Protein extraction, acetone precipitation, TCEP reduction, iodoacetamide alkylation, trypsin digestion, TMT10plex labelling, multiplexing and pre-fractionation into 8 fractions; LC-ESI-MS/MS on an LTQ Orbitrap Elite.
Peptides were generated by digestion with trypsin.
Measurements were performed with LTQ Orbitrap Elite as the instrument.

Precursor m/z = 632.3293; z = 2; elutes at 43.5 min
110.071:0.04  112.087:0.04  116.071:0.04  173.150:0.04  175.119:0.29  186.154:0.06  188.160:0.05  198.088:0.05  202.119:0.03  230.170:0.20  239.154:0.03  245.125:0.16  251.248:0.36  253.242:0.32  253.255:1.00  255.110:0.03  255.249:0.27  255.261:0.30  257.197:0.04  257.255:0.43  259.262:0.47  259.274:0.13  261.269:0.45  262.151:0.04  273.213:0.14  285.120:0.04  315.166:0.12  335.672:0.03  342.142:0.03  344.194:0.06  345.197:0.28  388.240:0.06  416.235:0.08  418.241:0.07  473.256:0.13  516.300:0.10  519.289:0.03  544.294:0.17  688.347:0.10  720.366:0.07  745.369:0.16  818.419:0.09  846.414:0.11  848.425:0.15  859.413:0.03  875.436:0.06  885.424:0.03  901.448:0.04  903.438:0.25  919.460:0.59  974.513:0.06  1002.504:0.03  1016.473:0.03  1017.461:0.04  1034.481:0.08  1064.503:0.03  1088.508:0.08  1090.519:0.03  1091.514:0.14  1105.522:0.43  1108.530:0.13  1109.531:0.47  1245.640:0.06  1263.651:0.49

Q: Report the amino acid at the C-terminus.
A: Arginine (R)

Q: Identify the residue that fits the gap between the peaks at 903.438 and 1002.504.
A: A difference of 99.066 is observed; it matches valine (V), residue mass 99.068.

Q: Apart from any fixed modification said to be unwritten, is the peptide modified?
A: Yes, it carries a TMT 6/10/11-plex tag on the N-terminus.

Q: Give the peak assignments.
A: 112.087 -> immonium R-17, 175.119 -> y1, 230.170 -> intact tag, 245.125 -> y2-17, 262.151 -> y2, 315.166 -> internal GTGV, 344.194 -> y3-17, 345.197 -> b1, 388.240 -> a2, 416.235 -> b2, 418.241 -> y4, 473.256 -> b3, 516.300 -> a4, 519.289 -> y5, 544.294 -> b4, 688.347 -> b6, 720.366 -> y8, 745.369 -> b7, 818.419 -> a8, 846.414 -> b8, 848.425 -> y10, 885.424 -> b9-18, 901.448 -> y11-18, 903.438 -> b9, 919.460 -> y11, 974.513 -> a10, 1002.504 -> b10, 1263.651 -> parent

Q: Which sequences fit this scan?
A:
- [+229.1629]-DAGASGGTGVSR (prob. 99%)

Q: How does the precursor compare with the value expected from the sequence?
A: We calculate m/z 632.3282, so the error is +1.8 ppm.

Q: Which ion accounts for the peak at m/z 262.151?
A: The signal at m/z 262.151 corresponds to y2, namely the last 2 residues (SR), charge 1+.

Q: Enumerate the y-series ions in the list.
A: y1, y2, y4, y5, y8, y10 and y11.

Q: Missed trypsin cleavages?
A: Count: 0.